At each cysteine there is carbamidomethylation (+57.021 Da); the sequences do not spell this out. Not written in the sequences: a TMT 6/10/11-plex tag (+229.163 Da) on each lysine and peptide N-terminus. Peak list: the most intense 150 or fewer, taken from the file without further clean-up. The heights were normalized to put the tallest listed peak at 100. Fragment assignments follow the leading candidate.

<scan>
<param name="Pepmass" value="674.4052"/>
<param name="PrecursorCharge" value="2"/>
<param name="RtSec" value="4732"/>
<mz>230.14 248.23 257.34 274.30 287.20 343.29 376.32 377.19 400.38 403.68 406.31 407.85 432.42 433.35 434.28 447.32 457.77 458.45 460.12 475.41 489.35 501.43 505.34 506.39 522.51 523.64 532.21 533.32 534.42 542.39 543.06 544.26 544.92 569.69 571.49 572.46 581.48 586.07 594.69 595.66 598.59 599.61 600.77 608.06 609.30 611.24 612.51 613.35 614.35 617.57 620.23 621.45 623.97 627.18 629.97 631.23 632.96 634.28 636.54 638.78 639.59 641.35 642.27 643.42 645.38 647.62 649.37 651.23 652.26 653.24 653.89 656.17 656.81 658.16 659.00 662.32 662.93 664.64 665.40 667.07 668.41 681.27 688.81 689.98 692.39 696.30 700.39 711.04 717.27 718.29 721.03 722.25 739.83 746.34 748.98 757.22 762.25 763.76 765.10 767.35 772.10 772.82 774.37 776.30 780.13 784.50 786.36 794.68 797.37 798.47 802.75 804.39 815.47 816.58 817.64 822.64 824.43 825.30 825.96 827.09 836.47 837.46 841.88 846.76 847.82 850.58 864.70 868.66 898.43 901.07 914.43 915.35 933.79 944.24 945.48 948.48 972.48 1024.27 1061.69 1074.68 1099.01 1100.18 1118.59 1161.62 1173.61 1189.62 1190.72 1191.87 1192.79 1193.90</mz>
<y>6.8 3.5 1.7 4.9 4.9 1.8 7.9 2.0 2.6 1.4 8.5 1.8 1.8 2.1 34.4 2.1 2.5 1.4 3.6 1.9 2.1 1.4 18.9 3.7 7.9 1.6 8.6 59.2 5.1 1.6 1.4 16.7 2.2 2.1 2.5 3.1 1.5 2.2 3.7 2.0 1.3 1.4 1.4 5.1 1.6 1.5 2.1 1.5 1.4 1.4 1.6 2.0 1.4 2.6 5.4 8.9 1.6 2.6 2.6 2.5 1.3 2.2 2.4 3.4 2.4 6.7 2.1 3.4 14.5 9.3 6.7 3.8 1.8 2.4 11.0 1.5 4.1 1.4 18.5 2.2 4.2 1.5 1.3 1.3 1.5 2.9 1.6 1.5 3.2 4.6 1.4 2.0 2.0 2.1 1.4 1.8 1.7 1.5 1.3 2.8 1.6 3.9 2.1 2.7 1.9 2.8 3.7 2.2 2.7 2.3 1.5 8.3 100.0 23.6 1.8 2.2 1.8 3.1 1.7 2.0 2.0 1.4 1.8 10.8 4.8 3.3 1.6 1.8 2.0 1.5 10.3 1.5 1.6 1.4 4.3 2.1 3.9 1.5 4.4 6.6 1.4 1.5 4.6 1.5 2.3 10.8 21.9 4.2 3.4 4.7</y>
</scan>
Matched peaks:
b1+	287.20
y1+	376.32
y1+ 13C	377.19
a2+	406.31
b2+	434.28
y2+	447.32
a3+	505.34
b3+	533.32
b3+ 13C	534.42
y3+	544.26
y4+	631.23
p-H2O++	665.40
b5+	717.27
y5+	718.29
b6-H2O+	786.36
y6-H2O+	797.37
b6+	804.39
y6+	815.47
y6+ 13C	816.58
y7+	914.43
y7+ 13C	915.35
b8+	972.48
y8+	1061.69
Top hit: GFVPSSPAK (confidence 99%)
Elemental formula: C57[13C]8H104N12[15N]2O16
Calculated mass: 1346.7964 Da
Explained intensity: 48%
Backbone bonds with an ion: 8 of 8
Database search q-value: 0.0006
Organism: Paratrimastix pyriformis
Precursor neutral mass: 1346.796 Da

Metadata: The sample was taken from Paratrimastix pyriformis. Sample details: material: cells; tmt channels: differential centrifugation subcellular fractions (LOPIT). Peptides were generated by digestion with trypsin. Instrument = Orbitrap Fusion; fragmentation = CID. Fragments were measured at unit resolution, so match them within 0.5 m/z.